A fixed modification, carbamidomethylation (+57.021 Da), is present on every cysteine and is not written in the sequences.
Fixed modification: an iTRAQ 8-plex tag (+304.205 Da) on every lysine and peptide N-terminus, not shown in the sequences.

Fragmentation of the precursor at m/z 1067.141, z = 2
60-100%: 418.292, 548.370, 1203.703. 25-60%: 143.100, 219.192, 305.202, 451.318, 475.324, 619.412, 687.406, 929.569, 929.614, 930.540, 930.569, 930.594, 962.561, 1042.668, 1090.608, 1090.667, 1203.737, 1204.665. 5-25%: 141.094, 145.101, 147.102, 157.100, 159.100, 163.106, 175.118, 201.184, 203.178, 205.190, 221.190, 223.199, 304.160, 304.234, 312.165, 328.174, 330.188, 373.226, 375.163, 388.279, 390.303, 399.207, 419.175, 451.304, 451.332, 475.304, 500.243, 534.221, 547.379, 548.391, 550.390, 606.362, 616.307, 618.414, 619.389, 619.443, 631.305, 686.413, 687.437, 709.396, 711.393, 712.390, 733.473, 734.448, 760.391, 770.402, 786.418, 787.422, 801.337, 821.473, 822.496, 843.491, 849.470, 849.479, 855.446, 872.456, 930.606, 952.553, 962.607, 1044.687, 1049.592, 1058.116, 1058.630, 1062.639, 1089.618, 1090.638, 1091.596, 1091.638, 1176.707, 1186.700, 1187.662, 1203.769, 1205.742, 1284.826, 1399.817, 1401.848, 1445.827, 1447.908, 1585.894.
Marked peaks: 451.32 y1, 548.37 y2, 619.41 y3, 734.45 y4, 930.57 y6, 418.29 b1, 475.32 b2, 686.41 b4, 849.48 b5, 962.56 b6, 1090.61 b7, 1203.70 b8, 1399.82 b10, 1585.89 b12, 821.47 y12-NH3 2+, 1186.70 b8-NH3, 390.30 a1, 1058.12 prec-H2O 2+, 1058.63 prec-NH3 2+, 616.31 internal PNYLQ
Top candidate: LGPNYLQIPVN(deam)APK
Confidence: medium, 65%
Lower-ranked matches: LGPNYLQLPVN(deam)APK (very low, 25%); LGPNYLQLPVNAPK at M+1 (very low, 5%)
Measured neutral mass: 2132.267 Da

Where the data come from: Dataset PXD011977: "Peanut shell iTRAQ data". The sample derives from Arachis hypogaea. Digestion: trypsin. MS used: TripleTOF 5600.